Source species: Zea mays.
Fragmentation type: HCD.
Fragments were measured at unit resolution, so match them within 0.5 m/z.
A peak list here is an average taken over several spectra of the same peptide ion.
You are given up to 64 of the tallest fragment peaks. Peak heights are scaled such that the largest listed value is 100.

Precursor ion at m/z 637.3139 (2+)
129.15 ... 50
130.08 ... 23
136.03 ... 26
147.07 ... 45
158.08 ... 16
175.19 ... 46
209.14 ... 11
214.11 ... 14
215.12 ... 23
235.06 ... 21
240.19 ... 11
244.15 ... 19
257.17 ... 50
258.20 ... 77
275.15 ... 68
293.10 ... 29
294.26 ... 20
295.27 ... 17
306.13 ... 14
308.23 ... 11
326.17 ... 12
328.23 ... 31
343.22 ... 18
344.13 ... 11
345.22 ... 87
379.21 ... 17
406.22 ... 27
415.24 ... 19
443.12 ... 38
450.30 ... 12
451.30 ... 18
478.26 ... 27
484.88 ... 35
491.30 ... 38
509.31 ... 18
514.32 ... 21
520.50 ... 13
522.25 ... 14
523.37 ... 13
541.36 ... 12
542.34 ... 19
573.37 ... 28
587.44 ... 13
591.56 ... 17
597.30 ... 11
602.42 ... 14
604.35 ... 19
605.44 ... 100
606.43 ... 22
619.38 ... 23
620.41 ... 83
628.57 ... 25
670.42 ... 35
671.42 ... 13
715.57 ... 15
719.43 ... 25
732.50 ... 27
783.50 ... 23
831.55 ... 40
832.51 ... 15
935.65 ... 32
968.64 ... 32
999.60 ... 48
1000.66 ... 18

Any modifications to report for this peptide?
Yes, report oxidation on M1.

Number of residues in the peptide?
The peptide has 11 residues.

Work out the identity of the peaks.
129.15 y(1)-H2O
147.07 y(1)
235.06 b(2)
257.17 y(2)-H2O
258.20 y(2)-NH3
275.15 y(2)
306.13 b(3)
415.24 a(4)
484.88 y(8)(2+)
491.30 y(4)
514.32 a(5)
520.50 y(9)(2+)
542.34 b(5)
604.35 y(5)
628.57 prec-H2O(2+)
670.42 b(6)
671.42 b(6) isotope
732.50 y(6)
783.50 b(7)
831.55 y(7)
832.51 y(7) isotope
968.64 y(8)
999.60 b(9)
1000.66 b(9) isotope

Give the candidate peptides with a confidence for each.
M[Oxidation]SAHVQITDQK (confident)

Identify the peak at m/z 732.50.
The signal at m/z 732.50 is annotated y(6): the last 6 residues (QITDQK), charge 1+.